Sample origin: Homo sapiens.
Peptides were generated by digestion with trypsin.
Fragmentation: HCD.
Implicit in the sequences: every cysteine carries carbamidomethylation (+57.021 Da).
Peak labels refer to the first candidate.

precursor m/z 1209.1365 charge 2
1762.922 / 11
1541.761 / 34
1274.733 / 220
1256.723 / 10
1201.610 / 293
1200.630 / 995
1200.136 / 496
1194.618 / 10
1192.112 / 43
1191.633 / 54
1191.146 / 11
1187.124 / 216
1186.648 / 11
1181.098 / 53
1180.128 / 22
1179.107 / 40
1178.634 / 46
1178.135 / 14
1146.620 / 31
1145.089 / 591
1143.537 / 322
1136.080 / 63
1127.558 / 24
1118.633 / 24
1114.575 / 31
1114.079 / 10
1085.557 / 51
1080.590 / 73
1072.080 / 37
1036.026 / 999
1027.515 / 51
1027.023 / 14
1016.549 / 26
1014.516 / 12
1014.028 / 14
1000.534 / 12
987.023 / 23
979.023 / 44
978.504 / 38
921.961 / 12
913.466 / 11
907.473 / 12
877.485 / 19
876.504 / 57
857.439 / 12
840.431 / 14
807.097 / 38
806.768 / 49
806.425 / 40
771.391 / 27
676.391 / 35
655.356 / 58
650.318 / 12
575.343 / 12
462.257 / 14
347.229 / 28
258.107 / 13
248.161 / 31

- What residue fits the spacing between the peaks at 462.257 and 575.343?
  Taking the difference yields 113.086, in agreement with leucine or isoleucine (L/I), residue mass 113.084.

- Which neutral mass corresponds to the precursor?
  A neutral mass of 2416.258 Da follows from (m/z − 1.00728) × 2.

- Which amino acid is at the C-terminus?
  Lysine (K).

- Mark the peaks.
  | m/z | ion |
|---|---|
| 248.16 | y2 +TK |
| 347.23 | y3 +V |
| 462.26 | y4 +D |
| 575.34 | y5 +L |
| 676.39 | y6 +T |
| 876.50 | y8 +TV |
| 1118.63 | y10 +LE |
| 1274.73 | y11 +R |
| 1762.92 | y16 |
| 1016.55 | y18^2 +LR |
| 1080.59 | y19^2 +Q |
| 1145.09 | y20^2 +E |
| 258.11 | b3 +GAE |
| 655.36 | b6 +QLR |
| 840.43 | b8 +GQ |
| 1143.54 | b11 +TSD |
| 650.32 | b12^2 +R |
| 1541.76 | b14 +LE |
| 771.39 | b14^2 |
| 921.96 | b17^2 +TVT |
| 978.50 | b18^2 +L |
| 1036.03 | b19^2 +D |
| 1085.56 | b20^2 +V |
| 1136.08 | b21^2 +T |
| 1256.72 | y11-H2O |
| 1072.08 | y19-NH3^2 |
| 913.47 | b17-NH3^2 |
| 1027.02 | b19-H2O^2 |
| 1027.52 | b19-NH3^2 |
| 1127.56 | b21-NH3^2 |
| 1200.14 | precursor-H2O^2 |
| 1200.63 | precursor-NH3^2 |

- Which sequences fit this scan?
  GAEQLRGQTSDRLETVTLDVTK
Est. probability: 0.99

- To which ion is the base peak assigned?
  The ion b19^2 gives the peak at m/z 1036.026; it corresponds to the first 19 residues (GAEQLRGQTSDRLETVTLD), charge 2+.

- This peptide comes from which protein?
  17-beta-hydroxysteroid dehydrogenase type 6 (HSD17B6, O14756), residues 65 to 86 (other genes whose proteins hold it: 1).

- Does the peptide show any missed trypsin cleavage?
  2 found, after R6 and R12.

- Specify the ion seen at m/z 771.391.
  m/z 771.391 is due to b14^2, that is, the first 14 residues (GAEQLRGQTSDRLE), charge 2+.